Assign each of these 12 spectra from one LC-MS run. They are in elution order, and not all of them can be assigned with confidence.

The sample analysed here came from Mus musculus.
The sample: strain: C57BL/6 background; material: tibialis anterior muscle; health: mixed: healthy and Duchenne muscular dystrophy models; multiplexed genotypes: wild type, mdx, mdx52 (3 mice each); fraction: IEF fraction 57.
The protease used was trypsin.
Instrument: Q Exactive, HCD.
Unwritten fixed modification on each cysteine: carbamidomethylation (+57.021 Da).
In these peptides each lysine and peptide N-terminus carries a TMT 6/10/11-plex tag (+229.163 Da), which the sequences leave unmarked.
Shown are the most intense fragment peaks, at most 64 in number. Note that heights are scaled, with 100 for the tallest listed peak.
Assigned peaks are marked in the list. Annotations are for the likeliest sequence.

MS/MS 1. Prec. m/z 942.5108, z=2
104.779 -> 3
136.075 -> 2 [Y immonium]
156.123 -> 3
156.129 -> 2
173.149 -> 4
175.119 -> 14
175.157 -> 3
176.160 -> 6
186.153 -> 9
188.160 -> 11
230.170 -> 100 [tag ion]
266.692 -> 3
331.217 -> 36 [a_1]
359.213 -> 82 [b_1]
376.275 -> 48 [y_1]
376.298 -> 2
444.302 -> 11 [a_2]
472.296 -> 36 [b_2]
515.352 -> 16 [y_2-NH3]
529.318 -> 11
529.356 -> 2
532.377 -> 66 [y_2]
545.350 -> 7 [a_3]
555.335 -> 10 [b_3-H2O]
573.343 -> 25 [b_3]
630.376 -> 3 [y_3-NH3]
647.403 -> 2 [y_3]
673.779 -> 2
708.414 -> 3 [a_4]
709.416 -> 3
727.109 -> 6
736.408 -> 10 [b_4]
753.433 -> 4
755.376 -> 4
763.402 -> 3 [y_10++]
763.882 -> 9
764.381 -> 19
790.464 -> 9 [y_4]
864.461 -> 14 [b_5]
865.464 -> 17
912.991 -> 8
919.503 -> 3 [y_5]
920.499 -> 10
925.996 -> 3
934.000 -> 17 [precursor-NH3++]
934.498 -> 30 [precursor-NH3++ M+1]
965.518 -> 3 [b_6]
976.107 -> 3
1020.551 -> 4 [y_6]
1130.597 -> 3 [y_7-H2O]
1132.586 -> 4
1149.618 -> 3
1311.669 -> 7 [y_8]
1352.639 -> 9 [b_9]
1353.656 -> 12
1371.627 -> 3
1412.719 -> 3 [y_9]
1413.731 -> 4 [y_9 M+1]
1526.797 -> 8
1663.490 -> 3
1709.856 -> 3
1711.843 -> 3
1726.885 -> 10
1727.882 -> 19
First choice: ELTYQTEE(me)DRK [fairly confident]
Calculated monoisotopic mass: 1883.0042 Da | Bonds covered: 10 of 10 | Stretches of unproven order: none

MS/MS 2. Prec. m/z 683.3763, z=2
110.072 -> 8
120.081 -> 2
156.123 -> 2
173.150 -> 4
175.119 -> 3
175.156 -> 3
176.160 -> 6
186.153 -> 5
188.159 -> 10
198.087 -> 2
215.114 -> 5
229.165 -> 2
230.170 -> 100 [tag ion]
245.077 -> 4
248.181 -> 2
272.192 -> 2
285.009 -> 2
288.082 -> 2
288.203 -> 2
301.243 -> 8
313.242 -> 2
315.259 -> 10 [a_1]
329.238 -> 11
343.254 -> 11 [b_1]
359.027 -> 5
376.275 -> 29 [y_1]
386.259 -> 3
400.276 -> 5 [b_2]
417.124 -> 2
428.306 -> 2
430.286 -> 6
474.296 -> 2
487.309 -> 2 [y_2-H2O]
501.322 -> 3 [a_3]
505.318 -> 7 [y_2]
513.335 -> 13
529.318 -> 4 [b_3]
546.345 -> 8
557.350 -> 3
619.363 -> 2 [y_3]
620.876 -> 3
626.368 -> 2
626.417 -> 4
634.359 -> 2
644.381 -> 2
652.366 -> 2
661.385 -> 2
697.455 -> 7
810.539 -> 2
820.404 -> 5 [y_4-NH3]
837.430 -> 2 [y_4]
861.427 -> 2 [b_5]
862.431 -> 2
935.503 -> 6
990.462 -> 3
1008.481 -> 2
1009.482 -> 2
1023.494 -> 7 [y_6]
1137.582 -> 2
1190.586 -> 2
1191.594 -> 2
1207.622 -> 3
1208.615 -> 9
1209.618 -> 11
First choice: LGEW(diox)NEK [fairly confident]
Calculated monoisotopic mass: 1364.7342 Da | Bonds covered: 6 of 6 | From protein: Tumor protein D54 (Tpd52l2, Q9CYZ2) | Protein's organism: Mus musculus | Stretches of unproven order: none

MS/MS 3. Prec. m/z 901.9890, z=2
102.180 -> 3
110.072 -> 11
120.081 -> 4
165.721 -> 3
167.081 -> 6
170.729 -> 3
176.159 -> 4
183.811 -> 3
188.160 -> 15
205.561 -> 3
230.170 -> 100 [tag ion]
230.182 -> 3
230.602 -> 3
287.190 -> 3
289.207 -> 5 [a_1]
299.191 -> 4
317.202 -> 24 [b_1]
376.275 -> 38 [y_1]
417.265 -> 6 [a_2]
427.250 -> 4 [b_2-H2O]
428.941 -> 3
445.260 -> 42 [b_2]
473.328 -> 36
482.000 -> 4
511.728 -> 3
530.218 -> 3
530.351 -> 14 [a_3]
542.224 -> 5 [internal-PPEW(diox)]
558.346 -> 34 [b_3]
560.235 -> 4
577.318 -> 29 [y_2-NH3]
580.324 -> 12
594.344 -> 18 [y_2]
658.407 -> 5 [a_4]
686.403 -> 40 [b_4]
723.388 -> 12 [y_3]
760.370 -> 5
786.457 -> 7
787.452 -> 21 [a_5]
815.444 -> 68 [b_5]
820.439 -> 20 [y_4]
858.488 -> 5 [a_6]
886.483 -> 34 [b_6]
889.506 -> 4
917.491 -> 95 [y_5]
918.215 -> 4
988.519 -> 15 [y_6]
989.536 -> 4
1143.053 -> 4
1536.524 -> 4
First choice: SQLQEAPPEW(diox)K [fairly confident]
Calculated monoisotopic mass: 1801.9616 Da | Bonds covered: 10 of 10 | From protein: Fibrinogen alpha chain (Fga, E9PV24) | Protein's organism: Mus musculus | Stretches of unproven order: none

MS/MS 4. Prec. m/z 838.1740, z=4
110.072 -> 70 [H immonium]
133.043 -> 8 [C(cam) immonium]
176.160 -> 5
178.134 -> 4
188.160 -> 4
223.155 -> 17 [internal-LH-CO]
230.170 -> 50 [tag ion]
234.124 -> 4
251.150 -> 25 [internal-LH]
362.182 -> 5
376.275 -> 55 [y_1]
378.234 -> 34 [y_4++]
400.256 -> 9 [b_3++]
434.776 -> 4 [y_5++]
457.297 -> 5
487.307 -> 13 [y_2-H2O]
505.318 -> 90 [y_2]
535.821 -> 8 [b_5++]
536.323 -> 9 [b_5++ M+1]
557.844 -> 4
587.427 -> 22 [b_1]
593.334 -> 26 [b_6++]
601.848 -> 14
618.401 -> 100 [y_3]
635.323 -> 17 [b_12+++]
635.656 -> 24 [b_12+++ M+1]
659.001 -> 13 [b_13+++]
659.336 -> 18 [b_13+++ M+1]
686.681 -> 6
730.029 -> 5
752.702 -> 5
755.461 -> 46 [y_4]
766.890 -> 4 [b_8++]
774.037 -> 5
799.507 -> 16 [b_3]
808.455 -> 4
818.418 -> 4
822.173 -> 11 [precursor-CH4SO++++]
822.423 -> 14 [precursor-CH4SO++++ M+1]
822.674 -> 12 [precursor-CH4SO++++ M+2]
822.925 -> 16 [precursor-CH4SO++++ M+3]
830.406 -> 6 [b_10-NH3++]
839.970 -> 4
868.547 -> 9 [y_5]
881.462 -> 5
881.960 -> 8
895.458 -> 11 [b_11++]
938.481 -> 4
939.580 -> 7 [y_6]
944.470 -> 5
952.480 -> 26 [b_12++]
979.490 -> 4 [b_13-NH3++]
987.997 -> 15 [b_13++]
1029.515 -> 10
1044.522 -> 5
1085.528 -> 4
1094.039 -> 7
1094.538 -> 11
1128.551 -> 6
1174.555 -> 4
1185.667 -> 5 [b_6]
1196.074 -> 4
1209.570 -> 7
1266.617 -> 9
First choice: KPDRDDW(diox)ESGLNAM(ox)ECALHLEK [fairly confident]
Calculated monoisotopic mass: 3348.6687 Da | Bonds covered: 14 of 21 | From protein: Ferritin heavy chain (Fth1, P09528) | Protein's organism: Mus musculus | Stretches of unproven order: P2-D3, R4-D5, W7-E8, S9-L11, M14-C16

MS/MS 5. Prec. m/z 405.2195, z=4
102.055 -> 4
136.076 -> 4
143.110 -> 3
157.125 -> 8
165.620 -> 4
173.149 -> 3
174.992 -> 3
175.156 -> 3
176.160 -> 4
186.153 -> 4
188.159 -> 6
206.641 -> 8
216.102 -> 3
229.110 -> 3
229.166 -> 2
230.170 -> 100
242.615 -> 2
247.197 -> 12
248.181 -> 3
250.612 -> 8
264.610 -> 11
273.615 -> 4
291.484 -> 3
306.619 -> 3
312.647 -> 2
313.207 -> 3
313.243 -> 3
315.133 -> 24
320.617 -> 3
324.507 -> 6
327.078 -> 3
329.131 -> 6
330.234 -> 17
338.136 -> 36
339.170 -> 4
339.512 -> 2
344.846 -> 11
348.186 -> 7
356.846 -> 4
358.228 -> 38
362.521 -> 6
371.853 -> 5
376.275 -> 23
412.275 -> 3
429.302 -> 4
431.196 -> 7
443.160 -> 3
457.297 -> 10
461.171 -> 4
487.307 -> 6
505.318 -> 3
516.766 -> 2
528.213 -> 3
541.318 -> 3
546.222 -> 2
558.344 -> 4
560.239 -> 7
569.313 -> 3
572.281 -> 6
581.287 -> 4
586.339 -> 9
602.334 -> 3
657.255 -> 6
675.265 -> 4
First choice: unknown

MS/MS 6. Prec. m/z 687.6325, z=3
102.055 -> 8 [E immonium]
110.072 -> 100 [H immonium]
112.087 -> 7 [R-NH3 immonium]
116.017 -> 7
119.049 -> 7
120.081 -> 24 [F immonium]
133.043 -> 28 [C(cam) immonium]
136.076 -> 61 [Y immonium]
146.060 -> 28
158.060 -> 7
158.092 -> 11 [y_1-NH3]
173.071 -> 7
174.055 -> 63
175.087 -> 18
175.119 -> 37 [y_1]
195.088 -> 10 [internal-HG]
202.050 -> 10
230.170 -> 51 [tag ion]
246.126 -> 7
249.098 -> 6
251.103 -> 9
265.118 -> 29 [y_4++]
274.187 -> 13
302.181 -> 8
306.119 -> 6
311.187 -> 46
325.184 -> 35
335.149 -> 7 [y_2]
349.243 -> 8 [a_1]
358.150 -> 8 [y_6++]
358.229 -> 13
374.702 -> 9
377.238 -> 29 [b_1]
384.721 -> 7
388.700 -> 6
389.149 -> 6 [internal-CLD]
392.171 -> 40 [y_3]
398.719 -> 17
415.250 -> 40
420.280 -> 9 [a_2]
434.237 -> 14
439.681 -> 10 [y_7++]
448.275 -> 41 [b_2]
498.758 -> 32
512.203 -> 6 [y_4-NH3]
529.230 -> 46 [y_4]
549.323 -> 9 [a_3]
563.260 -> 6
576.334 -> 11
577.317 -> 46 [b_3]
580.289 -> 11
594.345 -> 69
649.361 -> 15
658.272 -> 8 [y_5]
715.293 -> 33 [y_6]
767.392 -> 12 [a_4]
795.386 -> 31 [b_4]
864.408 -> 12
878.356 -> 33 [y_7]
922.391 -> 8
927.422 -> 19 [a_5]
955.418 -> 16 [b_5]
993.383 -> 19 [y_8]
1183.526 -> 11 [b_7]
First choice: FAEW(diox)CLDYGEHGCR [fairly confident]
Calculated monoisotopic mass: 2059.8719 Da | Bonds covered: 13 of 13 | From protein: Glutathione S-transferase LANCL1 (Lancl1, O89112) | Protein's organism: Mus musculus | Stretches of unproven order: none

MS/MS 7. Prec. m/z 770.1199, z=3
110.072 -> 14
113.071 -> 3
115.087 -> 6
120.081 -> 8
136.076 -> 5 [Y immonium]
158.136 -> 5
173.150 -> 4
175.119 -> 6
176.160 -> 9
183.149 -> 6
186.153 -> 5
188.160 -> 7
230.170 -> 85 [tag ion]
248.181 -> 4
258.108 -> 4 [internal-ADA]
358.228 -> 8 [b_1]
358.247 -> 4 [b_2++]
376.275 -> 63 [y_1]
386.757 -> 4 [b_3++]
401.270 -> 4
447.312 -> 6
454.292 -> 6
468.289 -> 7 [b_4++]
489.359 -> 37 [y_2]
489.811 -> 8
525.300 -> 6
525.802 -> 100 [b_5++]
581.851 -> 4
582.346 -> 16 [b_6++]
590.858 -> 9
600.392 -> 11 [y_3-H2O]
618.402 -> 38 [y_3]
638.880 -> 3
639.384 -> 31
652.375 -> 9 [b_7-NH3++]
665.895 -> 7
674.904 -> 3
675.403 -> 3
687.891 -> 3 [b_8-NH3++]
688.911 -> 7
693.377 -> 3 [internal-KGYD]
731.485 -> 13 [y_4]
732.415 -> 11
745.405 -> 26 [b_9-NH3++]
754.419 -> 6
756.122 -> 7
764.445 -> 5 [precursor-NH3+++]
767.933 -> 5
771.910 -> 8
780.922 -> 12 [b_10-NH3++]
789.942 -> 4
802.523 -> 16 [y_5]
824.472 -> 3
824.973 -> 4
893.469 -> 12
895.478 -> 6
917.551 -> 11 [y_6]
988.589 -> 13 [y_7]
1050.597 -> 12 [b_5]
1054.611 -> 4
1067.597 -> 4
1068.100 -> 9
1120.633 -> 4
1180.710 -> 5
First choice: QKGYDLR(cit)ADAIEIK [fairly confident]
Calculated monoisotopic mass: 2307.3407 Da | Bonds covered: 13 of 13 | From protein: Nebulin (Neb, A0A571BF58) | Protein's organism: Mus musculus | Stretches of unproven order: none

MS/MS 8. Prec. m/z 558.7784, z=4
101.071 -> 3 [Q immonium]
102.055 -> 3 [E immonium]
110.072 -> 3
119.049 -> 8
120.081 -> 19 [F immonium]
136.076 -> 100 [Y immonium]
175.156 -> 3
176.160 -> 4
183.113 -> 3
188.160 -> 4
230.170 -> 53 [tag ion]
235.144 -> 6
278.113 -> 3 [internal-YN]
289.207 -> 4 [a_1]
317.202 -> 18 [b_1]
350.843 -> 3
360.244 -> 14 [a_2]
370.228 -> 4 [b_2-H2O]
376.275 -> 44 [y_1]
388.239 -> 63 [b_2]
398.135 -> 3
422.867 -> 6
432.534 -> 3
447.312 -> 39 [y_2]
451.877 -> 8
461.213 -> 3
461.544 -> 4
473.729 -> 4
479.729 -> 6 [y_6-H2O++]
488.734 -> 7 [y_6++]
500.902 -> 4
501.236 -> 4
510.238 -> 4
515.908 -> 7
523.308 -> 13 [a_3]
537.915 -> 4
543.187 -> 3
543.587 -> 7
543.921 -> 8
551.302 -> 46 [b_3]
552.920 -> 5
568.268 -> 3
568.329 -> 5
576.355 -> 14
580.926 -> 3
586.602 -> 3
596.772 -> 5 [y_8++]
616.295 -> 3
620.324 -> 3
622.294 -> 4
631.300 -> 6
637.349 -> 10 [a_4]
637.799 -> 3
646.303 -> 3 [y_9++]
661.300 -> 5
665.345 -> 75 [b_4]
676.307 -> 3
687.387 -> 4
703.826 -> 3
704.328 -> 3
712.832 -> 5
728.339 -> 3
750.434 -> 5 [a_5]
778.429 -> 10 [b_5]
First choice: SAYNIYVSESFQEAK plus a calcium ion in place of two protons (+37.947 Da), site not determined [fairly confident]
From protein: Transcription factor A, mitochondrial (Tfam, P40630) | Protein's organism: Mus musculus

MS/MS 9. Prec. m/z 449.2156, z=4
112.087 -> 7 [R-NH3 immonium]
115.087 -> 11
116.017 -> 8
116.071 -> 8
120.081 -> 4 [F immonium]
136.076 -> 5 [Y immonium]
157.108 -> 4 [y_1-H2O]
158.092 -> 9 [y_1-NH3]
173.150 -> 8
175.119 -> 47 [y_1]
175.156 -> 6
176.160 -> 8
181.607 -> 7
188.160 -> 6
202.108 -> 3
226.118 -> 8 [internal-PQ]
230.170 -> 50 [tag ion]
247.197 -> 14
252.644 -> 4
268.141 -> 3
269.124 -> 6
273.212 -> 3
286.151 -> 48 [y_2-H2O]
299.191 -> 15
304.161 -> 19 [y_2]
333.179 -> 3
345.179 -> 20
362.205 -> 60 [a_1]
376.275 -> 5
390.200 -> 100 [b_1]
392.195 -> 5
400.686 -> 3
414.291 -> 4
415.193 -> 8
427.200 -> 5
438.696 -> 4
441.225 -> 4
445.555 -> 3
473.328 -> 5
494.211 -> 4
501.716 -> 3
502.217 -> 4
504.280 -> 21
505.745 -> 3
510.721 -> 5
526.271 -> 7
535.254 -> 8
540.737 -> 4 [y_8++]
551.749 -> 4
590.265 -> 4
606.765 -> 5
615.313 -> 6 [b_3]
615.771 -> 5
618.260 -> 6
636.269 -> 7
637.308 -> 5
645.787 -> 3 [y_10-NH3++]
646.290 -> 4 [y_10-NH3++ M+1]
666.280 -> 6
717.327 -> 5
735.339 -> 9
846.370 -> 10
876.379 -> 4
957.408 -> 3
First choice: CPQVVISFYEER and a calcium ion in place of two protons (+37.947 Da), position not fixed by the fragments [doubtful]

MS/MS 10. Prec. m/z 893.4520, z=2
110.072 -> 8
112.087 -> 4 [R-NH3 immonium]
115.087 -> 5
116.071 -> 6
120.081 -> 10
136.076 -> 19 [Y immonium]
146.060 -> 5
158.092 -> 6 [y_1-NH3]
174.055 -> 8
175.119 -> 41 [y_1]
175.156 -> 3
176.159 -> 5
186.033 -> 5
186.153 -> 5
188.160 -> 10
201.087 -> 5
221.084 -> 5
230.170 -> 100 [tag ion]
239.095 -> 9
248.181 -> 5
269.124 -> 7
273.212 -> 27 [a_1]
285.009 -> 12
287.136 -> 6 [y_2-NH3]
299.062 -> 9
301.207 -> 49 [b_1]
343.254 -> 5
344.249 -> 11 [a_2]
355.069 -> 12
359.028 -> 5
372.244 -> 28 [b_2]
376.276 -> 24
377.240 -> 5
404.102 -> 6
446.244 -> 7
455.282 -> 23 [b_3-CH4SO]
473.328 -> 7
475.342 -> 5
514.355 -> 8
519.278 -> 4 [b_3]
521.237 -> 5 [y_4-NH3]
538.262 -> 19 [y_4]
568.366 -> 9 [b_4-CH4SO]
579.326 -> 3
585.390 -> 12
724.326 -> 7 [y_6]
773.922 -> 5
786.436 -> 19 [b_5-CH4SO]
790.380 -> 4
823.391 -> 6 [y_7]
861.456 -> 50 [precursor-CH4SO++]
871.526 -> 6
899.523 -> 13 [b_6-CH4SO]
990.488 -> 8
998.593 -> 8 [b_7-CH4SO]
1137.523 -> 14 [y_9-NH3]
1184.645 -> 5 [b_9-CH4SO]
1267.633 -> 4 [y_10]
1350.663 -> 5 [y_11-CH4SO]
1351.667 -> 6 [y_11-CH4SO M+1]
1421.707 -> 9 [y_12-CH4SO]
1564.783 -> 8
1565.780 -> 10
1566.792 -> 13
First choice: AAM(ox)IW(diox)IVGEYAER [fairly confident]
Calculated monoisotopic mass: 1784.8970 Da | Bonds covered: 7 of 12 | Stretches of unproven order: I4-I6, G8-E9, Y10-E12

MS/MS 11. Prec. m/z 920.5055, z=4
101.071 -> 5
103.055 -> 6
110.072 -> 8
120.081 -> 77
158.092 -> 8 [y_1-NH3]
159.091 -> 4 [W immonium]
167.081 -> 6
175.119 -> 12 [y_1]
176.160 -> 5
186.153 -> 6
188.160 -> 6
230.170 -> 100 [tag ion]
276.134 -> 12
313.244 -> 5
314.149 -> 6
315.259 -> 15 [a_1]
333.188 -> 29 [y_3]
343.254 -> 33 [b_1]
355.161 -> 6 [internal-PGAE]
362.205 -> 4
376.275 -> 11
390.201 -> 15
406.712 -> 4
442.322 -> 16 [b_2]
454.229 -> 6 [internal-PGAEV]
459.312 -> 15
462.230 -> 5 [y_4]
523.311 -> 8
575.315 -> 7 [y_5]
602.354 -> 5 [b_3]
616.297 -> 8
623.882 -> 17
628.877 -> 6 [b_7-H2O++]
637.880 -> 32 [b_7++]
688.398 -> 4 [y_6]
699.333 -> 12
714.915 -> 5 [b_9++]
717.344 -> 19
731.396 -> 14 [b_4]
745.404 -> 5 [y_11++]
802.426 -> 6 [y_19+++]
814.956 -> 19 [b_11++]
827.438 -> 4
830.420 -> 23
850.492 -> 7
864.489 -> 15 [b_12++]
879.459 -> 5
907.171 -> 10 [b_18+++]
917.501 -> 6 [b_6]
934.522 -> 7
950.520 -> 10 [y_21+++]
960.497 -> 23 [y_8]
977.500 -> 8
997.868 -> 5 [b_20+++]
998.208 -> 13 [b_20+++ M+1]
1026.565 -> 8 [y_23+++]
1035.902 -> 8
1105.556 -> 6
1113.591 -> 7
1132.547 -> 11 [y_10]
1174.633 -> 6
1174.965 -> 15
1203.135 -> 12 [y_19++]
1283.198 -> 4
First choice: LVCEVSKPGAEVIWYKGDE(me)EIIETGR [tentative]; LVCEVSKPGAEVIWYKGDEE(me)IIETGR [tentative]
From protein: Titin (Ttn, A2ASS6) | Protein's organism: Mus musculus

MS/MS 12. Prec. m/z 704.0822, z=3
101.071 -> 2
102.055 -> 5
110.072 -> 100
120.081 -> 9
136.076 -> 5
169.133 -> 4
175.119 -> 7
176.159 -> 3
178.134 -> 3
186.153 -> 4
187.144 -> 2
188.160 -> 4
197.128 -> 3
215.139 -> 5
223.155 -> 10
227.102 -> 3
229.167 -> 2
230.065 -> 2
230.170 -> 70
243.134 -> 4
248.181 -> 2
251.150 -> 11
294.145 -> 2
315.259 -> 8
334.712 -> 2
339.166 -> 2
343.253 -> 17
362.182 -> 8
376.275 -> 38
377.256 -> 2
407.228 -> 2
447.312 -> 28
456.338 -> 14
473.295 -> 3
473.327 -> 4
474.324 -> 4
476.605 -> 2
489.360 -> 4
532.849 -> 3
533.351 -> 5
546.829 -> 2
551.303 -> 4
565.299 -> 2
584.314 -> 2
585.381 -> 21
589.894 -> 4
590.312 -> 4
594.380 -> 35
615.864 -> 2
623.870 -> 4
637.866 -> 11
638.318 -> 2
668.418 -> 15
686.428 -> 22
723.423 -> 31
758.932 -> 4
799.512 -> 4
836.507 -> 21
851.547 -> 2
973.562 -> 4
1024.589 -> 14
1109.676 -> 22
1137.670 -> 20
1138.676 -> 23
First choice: not identified